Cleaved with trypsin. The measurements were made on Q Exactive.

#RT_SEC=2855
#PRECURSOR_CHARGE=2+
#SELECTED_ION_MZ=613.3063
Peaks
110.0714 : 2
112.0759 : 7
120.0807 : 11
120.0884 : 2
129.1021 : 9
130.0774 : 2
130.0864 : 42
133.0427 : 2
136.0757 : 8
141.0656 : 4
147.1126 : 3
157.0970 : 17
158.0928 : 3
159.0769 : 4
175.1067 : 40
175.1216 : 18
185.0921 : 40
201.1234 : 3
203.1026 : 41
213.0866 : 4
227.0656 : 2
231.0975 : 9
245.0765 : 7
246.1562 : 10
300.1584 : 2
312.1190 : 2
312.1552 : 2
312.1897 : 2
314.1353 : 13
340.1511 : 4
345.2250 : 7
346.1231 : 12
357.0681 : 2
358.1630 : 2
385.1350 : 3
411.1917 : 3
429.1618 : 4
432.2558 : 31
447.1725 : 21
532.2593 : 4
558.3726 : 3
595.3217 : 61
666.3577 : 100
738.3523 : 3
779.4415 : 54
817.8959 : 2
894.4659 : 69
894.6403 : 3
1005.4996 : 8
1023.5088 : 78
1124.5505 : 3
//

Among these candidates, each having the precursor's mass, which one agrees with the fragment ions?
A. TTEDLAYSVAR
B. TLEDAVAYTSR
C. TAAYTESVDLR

A, that is, TTEDLAYSVAR.

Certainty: almost certain
Marked peaks: 175.1216 (y1), 246.1562 (y2), 345.2250 (y3), 432.2558 (y4), 595.3217 (y5), 666.3577 (y6), 779.4415 (y7), 894.4659 (y8), 1023.5088 (y9), 1124.5505 (y10), 203.1026 (b2), 447.1725 (b4), 158.0928 (y1-NH3), 1005.4996 (y9-H2O), 185.0921 (b2-H2O), 314.1353 (b3-H2O), 429.1618 (b4-H2O), 175.1067 (a2), 213.0866 (int(TE-H2O)), 227.0656 (int(ED-H2O)), 231.0975 (int(TE)), 245.0765 (int(ED)), 340.1511 (int(EDL-H2O)), 346.1231 (int(TED)), 358.1630 (int(EDL)), 136.0757 (Imm-Y)